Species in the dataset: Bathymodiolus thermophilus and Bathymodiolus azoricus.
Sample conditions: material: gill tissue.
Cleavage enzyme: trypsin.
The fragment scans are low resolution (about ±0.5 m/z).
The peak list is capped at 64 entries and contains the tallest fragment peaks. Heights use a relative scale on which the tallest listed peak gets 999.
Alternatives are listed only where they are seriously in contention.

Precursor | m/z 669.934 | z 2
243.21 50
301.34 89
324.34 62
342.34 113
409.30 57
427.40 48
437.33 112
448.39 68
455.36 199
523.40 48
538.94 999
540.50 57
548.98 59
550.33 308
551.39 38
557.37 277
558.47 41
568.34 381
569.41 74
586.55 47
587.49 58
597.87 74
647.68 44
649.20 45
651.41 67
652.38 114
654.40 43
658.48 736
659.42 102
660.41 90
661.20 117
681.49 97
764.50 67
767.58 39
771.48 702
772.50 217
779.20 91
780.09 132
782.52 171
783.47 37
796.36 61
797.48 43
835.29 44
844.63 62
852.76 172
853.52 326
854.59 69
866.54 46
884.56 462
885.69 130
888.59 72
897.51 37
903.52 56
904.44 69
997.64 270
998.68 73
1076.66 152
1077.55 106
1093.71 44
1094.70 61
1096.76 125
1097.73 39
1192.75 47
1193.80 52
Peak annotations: [(557.37, "y5"), (658.48, "y6 +T"), (771.48, "y7 +I"), (884.56, "y8 +L"), (997.64, "y9 +I"), (1096.76, "y10 +V"), (548.98, "y10++"), (243.21, "b2 +EI"), (455.36, "b4 +VI"), (568.34, "b5 +L"), (681.49, "b6 +I"), (782.52, "b7 +T"), (1093.71, "b10 +PTI"), (1192.75, "b11 +V"), (866.54, "y8-H2O"), (324.34, "b3-H2O"), (437.33, "b4-H2O"), (550.33, "b5-H2O"), (764.50, "b7-H2O"), (427.40, "a4"), (342.34, "b3 or y3-NH3"), (661.20, "precursor-H2O++"), (558.47, "y5 isotope"), (569.41, "b5 isotope"), (659.42, "y6 isotope"), (772.50, "y7 isotope"), (783.47, "b7 isotope"), (885.69, "y8 isotope"), (998.68, "y9 isotope"), (1097.73, "y10 isotope")]
Peptide: EIVILITPTIVK
Reliability: almost certain, 99%
Chemical formula: C64H115N13O17
Theoretical neutral mass: 1337.8534 Da
Matched intensity: 59%
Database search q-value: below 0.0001